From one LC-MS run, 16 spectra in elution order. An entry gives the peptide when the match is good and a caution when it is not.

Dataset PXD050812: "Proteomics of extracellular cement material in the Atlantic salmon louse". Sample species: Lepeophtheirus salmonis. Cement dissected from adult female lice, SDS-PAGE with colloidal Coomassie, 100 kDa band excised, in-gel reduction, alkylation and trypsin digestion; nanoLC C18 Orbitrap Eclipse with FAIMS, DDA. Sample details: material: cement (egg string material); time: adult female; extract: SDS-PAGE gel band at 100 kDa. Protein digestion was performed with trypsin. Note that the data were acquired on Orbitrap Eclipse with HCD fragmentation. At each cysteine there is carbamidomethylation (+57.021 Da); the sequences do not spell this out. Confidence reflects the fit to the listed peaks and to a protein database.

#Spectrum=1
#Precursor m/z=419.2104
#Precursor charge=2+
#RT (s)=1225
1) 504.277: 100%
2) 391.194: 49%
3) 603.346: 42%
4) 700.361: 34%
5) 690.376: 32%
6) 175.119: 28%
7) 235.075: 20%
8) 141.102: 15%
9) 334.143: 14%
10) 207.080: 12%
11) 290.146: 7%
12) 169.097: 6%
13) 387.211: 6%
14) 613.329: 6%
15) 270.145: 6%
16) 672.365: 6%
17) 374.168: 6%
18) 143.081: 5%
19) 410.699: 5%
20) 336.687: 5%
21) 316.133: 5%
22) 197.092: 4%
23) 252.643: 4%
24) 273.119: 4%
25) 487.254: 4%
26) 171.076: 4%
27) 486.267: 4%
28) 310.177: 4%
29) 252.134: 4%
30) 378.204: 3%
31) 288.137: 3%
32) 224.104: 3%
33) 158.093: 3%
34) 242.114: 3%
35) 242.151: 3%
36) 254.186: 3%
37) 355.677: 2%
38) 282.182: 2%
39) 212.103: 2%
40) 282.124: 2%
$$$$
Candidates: {"M(+15.99)SVLTDR": "very strong, 99%"}
Elemental formula: C33H60N10O13S | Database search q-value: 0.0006
Fragment annotation: 158.093 y_1-NH3; 171.076 b_2-CH4SO; 175.119 y_1; 207.080 a_2; 235.075 b_2; 252.643 y_4(2+); 270.145 b_3-CH4SO; 273.119 y_2-NH3; 290.146 y_2; 316.133 b_3-H2O; 334.143 b_3; 336.687 y_6-H2O(2+); 374.168 y_3-NH3; 387.211 precursor-CH4SO(2+); 391.194 y_3; 410.699 precursor-NH3(2+); 486.267 y_4-H2O; 487.254 y_4-NH3; 504.277 y_4; 603.346 y_5; 672.365 y_6-H2O; 690.376 y_6

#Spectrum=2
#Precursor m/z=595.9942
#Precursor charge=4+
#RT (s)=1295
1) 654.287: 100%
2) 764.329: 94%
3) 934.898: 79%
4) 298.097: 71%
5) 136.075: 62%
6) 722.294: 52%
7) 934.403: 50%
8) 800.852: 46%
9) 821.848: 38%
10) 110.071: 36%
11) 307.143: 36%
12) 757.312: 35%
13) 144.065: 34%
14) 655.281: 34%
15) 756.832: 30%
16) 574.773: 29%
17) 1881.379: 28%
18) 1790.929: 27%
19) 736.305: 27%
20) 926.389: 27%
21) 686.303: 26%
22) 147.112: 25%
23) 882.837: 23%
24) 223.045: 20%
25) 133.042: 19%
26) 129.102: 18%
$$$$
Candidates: {"DTCHPENGYCQRPGECICK": "strong, 90%"}
Elemental formula: C94H145N31O34S4 | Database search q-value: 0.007
Fragment annotation: 110.071 H immonium; 129.102 y_1-H2O; 133.042 C(cam) immonium; 136.075 Y immonium; 147.112 y_1; 298.097 internal CH; 307.143 y_2; 654.287 y_10(2+); 722.294 y_17(3+); 764.329 y_12(2+); 934.403 y_15(2+); 934.898 y_15(2+) M+1

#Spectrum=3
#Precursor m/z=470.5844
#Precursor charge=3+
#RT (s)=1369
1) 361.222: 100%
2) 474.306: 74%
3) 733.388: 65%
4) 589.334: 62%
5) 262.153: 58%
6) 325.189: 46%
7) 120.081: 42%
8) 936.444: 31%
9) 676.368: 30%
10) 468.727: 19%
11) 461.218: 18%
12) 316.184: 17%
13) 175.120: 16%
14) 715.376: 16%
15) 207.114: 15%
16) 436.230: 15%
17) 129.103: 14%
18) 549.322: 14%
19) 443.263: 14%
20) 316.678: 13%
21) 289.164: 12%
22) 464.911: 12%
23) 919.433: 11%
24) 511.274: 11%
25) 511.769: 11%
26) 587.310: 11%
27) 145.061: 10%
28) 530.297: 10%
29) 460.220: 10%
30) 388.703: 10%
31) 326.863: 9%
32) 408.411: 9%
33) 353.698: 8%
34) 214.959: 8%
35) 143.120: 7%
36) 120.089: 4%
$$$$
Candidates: {"KKGESFGSDLVSR": "very strong, 99%"}
Elemental formula: C60H100N18O21 | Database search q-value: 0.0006
Fragment annotation: 120.081 F immonium; 129.103 b_2(2+); 145.061 internal GS; 175.120 y_1; 262.153 y_2; 361.222 y_3; 443.263 b_4; 464.911 precursor-NH3(3+); 468.727 b_9(2+); 474.306 y_4; 530.297 b_5; 589.334 y_5; 676.368 y_6; 715.376 y_7-H2O; 733.388 y_7; 936.444 b_9

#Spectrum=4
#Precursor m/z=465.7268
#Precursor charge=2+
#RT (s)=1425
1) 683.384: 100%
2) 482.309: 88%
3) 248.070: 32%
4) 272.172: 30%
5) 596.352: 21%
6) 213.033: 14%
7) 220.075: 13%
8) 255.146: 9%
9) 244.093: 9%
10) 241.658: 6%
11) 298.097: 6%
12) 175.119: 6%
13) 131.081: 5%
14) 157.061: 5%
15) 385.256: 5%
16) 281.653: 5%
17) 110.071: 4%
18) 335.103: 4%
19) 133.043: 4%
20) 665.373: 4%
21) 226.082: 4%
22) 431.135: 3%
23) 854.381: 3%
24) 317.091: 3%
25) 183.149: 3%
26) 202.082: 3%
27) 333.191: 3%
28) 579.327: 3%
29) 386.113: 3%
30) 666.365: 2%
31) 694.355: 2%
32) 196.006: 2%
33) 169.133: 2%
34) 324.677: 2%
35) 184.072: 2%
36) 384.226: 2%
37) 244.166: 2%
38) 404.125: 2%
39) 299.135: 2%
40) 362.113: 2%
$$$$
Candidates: {"SCSNPIPR": "very strong, 99%"}
Elemental formula: C37H63N13O13S | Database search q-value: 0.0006
Fragment annotation: 133.043 C(cam) immonium; 175.119 y_1; 184.072 internal SN-H2O; 202.082 internal SN; 220.075 a_2; 241.658 y_4(2+); 248.070 b_2; 255.146 y_2-NH3; 272.172 y_2; 299.135 internal SNP; 317.091 b_3-H2O; 333.191 y_6-H2O(2+); 335.103 b_3; 362.113 internal CSN; 385.256 y_3; 431.135 b_4-H2O; 482.309 y_4; 579.327 y_5-NH3; 596.352 y_5; 665.373 y_6-H2O; 683.384 y_6

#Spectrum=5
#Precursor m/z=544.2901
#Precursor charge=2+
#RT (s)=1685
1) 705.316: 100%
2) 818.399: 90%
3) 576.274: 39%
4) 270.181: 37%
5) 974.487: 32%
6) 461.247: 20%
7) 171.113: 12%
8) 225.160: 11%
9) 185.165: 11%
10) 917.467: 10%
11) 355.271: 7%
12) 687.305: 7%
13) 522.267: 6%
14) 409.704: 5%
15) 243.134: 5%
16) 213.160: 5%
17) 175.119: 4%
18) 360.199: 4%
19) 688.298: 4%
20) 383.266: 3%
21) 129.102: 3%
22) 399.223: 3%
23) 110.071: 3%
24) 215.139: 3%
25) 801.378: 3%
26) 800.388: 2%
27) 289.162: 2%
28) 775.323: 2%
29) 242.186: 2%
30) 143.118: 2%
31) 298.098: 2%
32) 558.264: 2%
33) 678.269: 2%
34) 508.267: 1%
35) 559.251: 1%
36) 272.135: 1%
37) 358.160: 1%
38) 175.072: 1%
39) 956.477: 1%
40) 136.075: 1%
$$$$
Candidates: {"LGVIEDTANR": "very strong, 99%"}
Elemental formula: C45H78N14O17 | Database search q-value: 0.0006 | Protein: Heat shock protein 83 (Dvir\GJ10398, A0A0K2TUR0)
Fragment annotation: 143.118 a_2; 171.113 b_2; 175.119 y_1; 185.165 internal VI-CO; 213.160 internal VI; 215.139 internal IE-CO; 242.186 a_3; 243.134 internal IE; 270.181 b_3; 272.135 y_2-NH3; 289.162 y_2; 355.271 a_4; 358.160 internal IED; 360.199 y_3; 383.266 b_4; 399.223 internal GVIE; 409.704 y_7(2+); 461.247 y_4; 558.264 y_5-H2O; 559.251 y_5-NH3; 576.274 y_5; 687.305 y_6-H2O; 705.316 y_6; 800.388 y_7-H2O; 801.378 y_7-NH3; 818.399 y_7; 917.467 y_8; 956.477 y_9-H2O; 974.487 y_9

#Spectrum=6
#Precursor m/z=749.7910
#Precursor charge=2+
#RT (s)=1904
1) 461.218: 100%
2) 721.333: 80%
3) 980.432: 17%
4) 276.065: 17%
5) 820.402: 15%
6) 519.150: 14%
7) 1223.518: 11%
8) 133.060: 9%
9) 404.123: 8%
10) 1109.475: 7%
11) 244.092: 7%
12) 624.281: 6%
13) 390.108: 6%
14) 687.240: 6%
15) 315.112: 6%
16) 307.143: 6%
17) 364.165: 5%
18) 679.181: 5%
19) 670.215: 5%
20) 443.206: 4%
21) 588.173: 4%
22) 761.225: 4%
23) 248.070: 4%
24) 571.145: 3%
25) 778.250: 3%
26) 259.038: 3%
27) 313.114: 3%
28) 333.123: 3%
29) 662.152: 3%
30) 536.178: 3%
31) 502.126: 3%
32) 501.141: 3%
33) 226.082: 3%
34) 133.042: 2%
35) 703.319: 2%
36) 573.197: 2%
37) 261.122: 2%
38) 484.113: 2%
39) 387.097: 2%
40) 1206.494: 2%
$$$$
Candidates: {"DCNECVPYPGCK": "very strong, 99%"}
Elemental formula: C60H91N17O22S3 | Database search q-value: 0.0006
Fragment annotation: 133.042 C(cam) immonium; 226.082 internal NE-H2O; 244.092 internal NE; 248.070 a_2; 261.122 internal PY; 276.065 b_2; 307.143 y_2; 315.112 internal PGC; 364.165 y_3; 390.108 b_3; 404.123 internal CNE; 443.206 y_4-H2O; 461.218 y_4; 501.141 b_4-H2O; 502.126 b_4-NH3; 519.150 b_4; 624.281 y_5; 662.152 b_5-NH3; 679.181 b_5; 721.333 y_6; 761.225 b_6-NH3; 778.250 b_6; 820.402 y_7; 980.432 y_8; 1109.475 y_9; 1206.494 y_10-NH3; 1223.518 y_10

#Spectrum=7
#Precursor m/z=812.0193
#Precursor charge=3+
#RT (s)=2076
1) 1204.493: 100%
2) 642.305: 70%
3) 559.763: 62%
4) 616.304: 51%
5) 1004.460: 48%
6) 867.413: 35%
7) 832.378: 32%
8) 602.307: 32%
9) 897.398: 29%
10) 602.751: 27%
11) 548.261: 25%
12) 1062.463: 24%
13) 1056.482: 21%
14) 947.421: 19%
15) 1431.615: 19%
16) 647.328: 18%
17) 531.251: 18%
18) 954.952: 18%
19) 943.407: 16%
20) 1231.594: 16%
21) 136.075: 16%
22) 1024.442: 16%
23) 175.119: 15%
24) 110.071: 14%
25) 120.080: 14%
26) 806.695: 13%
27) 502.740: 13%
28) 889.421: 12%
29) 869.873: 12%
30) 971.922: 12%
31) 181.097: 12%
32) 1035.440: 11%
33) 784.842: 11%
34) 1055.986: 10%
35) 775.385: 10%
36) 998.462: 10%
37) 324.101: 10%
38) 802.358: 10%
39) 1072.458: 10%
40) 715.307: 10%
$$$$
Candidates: {"YCDSPSPAHGGPSCFGPPVESTK": "weak, 60%"}
Fragment annotation: 110.071 H immonium; 120.080 F immonium; 136.075 Y immonium; 324.101 b_2; 954.952 y_19(2+); 998.462 y_20(2+); 1055.986 y_21(2+); 1056.482 y_21(2+) M+1

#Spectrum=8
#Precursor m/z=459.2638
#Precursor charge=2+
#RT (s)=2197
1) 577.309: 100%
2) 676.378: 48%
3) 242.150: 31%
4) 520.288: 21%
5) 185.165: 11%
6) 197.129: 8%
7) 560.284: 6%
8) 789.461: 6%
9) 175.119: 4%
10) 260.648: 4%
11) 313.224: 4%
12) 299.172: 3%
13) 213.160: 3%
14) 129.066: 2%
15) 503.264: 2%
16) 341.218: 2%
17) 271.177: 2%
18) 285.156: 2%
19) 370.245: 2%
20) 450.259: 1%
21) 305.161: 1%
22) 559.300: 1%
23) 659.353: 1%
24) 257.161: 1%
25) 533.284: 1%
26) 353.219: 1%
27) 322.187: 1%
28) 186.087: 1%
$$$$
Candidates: {"GALVGPTFR": "very strong, 99%"}
Elemental formula: C42H68N12O11 | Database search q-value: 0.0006
Fragment annotation: 129.066 b_2; 175.119 y_1; 185.165 internal LV-CO; 213.160 internal LV; 242.150 b_3; 260.648 y_4(2+); 305.161 y_2-NH3; 313.224 a_4; 322.187 y_2; 341.218 b_4; 450.259 precursor-H2O(2+); 503.264 y_4-NH3; 520.288 y_4; 559.300 y_5-H2O; 560.284 y_5-NH3; 577.309 y_5; 659.353 y_6-NH3; 676.378 y_6; 789.461 y_7

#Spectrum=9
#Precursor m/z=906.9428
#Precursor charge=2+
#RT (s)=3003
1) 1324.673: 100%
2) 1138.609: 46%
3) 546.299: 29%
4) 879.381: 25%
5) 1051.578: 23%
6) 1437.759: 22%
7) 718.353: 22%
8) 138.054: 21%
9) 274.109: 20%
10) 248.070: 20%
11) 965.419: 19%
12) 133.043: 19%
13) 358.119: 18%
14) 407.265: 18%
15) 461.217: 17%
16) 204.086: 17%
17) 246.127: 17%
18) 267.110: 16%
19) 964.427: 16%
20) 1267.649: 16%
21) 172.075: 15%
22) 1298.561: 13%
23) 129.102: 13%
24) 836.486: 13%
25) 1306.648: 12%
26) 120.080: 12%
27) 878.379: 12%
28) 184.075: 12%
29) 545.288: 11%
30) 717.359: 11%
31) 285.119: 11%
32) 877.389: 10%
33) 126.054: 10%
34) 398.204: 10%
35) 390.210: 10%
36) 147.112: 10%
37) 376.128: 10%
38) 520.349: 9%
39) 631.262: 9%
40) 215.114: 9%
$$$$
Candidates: {"GASCIGESSQTNTLFIK": "very strong, 99%"}
Elemental formula: C76H125N21O28S | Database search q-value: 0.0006
Fragment annotation: 120.080 F immonium; 129.102 y_1-H2O; 133.043 C(cam) immonium; 147.112 y_1; 248.070 internal SC; 358.119 b_4-H2O; 376.128 b_4; 407.265 y_3; 520.349 y_4; 836.486 y_7; 1051.578 y_9; 1138.609 y_10; 1267.649 y_11; 1324.673 y_12; 1437.759 y_13

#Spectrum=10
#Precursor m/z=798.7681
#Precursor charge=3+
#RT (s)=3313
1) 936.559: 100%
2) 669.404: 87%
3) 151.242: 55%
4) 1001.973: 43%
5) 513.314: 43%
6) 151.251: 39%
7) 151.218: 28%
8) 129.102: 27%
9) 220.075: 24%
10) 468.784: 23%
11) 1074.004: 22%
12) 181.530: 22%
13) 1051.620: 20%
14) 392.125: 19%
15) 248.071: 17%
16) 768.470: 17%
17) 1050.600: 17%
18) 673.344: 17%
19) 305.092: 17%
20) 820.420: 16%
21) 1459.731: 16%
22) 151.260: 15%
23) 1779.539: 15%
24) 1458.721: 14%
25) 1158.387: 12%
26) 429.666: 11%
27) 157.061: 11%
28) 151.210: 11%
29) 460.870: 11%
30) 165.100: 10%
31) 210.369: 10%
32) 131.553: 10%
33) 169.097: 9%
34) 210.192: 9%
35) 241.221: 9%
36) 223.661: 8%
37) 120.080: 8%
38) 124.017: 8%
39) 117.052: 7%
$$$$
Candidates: {"GNSNGLKPQTSFLNPAVPAQVVR": "weak, 60%"}
Fragment annotation: 120.080 F immonium; 468.784 y_9(2+); 669.404 y_6; 768.470 y_7; 936.559 y_9; 1050.600 y_10; 1458.721 b_14; 1459.731 b_14 M+1

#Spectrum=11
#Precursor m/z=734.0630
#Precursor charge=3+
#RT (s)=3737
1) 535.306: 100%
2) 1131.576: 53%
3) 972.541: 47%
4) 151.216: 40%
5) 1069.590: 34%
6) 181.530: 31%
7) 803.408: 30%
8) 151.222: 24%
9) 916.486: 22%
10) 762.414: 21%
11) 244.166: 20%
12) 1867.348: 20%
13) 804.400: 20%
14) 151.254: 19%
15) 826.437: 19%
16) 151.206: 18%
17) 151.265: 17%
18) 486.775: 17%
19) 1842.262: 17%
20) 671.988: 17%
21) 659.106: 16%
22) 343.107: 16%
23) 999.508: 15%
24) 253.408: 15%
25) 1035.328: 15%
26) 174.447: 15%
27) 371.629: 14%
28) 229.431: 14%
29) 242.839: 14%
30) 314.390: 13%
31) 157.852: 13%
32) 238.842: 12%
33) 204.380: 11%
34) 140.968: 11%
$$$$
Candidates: {"QLREEFITNPPLAGVYQPK": "strong, 90%"}
Elemental formula: C101H158N26O29 | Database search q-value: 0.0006 | Protein: Staphylococcal nuclease domain-containing protein 1 (A0A0K2U0R1)
Fragment annotation: 244.166 y_2; 486.775 y_9(2+); 535.306 y_10(2+); 762.414 y_7; 803.408 b_6; 916.486 b_7; 972.541 y_9; 999.508 b_8-H2O; 1069.590 y_10; 1131.576 b_9

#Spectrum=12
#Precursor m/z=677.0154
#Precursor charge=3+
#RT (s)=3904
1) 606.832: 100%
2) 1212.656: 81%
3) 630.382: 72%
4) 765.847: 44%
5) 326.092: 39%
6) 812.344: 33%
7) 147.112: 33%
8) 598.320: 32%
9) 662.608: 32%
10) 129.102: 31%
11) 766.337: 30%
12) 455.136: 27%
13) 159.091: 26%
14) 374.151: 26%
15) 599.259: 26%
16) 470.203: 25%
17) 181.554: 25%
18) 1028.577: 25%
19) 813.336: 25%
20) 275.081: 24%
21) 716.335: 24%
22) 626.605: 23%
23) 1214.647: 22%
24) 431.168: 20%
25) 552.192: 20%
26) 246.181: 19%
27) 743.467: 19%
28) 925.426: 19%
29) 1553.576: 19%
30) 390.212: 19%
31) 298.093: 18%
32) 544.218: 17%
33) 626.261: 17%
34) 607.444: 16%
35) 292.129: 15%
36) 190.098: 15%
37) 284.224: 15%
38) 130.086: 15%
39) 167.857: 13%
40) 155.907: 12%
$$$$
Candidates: {"NCVGSVVTPSGNNIAEALVK": "very strong, 99%"}
Elemental formula: C85H145N25O30S | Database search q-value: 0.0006
Fragment annotation: 129.102 y_1-H2O; 130.086 y_1-NH3; 147.112 y_1; 246.181 y_2; 275.081 b_2; 374.151 b_3; 431.168 b_4; 598.320 y_12-NH3(2+); 599.259 b_6-H2O; 606.832 y_12(2+); 630.382 y_6; 716.335 b_7; 743.467 y_7; 1028.577 y_10; 1212.656 y_12

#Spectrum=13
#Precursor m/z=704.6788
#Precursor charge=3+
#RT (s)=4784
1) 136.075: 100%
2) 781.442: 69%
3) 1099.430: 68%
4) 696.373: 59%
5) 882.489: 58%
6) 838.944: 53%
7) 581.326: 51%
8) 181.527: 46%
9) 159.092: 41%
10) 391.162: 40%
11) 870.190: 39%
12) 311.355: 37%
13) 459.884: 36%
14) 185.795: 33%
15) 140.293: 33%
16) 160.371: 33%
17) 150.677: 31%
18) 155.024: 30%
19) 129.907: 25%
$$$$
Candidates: {"ESGYWVHEELTSLGLYTK": "weak, 60%"}
Fragment annotation: 136.075 Y immonium; 159.092 W immonium; 581.326 y_5; 781.442 y_7; 882.489 y_8; 1099.430 b_9-H2O

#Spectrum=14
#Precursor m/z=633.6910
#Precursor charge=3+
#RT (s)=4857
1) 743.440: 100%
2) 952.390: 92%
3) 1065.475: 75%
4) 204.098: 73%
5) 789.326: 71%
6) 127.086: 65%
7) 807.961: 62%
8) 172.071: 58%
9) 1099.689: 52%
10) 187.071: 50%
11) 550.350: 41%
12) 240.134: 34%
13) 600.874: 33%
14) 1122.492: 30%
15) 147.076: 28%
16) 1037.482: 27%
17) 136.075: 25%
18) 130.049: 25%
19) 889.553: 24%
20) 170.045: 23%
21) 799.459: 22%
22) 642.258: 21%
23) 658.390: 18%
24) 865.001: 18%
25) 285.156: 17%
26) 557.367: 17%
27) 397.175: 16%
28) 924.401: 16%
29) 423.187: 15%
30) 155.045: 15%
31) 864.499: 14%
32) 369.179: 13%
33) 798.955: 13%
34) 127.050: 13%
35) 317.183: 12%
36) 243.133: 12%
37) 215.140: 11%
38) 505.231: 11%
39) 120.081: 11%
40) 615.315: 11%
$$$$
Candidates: {"GNIEGIDTPLGKFPLSIK": "strong, 90%"}
Elemental formula: C87H143N21O26 | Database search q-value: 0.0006
Fragment annotation: 120.081 F immonium; 155.045 b_2-NH3; 172.071 b_2; 285.156 b_3; 397.175 b_4-NH3; 550.350 y_10(2+); 557.367 y_5; 600.874 y_11(2+); 658.390 y_12(2+); 743.440 y_14(2+); 798.955 y_15-H2O(2+); 799.459 y_15-H2O(2+) M+1; 807.961 y_15(2+); 864.499 y_16(2+); 865.001 y_16(2+) M+1; 889.553 y_8; 1099.689 y_10

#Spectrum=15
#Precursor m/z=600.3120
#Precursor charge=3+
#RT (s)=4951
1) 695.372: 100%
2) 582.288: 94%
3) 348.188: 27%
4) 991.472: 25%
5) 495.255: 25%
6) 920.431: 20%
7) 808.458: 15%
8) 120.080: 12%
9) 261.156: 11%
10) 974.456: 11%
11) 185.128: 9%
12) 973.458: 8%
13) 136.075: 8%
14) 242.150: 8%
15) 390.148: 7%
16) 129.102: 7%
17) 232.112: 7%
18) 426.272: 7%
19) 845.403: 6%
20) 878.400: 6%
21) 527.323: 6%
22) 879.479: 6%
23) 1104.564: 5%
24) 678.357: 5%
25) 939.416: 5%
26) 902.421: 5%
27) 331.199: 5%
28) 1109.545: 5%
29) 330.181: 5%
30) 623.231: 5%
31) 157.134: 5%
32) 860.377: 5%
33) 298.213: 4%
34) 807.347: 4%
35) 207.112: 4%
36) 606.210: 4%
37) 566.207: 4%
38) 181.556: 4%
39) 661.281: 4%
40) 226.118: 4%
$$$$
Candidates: {"LALQTYDDAILSFSNK": "very strong, 99%"}
Elemental formula: C81H127N19O27 | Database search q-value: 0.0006
Fragment annotation: 120.080 F immonium; 129.102 y_1-H2O; 136.075 Y immonium; 157.134 a_2; 185.128 b_2; 242.150 internal LQ; 261.156 y_2; 298.213 b_3; 330.181 y_3-H2O; 348.188 y_3; 426.272 b_4; 495.255 y_4; 527.323 b_5; 582.288 y_5; 695.372 y_6; 808.458 y_7; 902.421 b_8-H2O; 920.431 b_8; 973.458 b_9-H2O; 974.456 b_9-NH3; 991.472 b_9; 1104.564 b_10; 1109.545 y_10

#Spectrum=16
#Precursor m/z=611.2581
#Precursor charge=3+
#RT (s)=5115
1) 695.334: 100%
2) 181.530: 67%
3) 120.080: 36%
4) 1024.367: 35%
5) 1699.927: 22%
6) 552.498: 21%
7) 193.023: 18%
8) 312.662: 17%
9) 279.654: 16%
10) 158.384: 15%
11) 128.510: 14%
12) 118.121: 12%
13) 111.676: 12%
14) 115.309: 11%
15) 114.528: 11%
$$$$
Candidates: {"SPSEDMDDFISSWTSK": "weak, 60%"}
Fragment annotation: 120.080 F immonium; 695.334 y_6; 1024.367 b_9